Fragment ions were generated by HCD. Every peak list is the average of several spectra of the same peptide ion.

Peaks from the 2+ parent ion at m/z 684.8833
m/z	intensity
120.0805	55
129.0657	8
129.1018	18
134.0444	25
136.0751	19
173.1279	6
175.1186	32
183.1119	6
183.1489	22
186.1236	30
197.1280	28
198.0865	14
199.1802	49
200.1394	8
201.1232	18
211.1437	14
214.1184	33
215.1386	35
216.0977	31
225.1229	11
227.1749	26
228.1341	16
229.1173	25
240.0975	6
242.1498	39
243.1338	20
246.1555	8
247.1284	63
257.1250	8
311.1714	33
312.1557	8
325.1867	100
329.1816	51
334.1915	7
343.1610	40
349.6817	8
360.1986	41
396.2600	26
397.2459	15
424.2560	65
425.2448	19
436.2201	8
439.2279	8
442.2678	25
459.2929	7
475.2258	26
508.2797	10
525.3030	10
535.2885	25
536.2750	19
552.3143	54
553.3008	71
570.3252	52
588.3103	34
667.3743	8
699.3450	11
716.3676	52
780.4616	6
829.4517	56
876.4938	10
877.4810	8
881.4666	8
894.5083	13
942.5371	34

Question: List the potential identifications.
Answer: NAQLLLQIDNAR
Estimated confidence: firm, 99%

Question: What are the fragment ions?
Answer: 175.1186 -> y1, 246.1555 -> y2, 343.1610 -> int IDN, 349.6817 -> y6-H2O^2, 360.1986 -> y3, 475.2258 -> y4, 588.3103 -> y5, 699.3450 -> y6-NH3, 716.3676 -> y6, 829.4517 -> y7, 942.5371 -> y8

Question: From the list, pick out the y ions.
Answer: y1, y2, y3, y4, y5, y6, y7 and y8.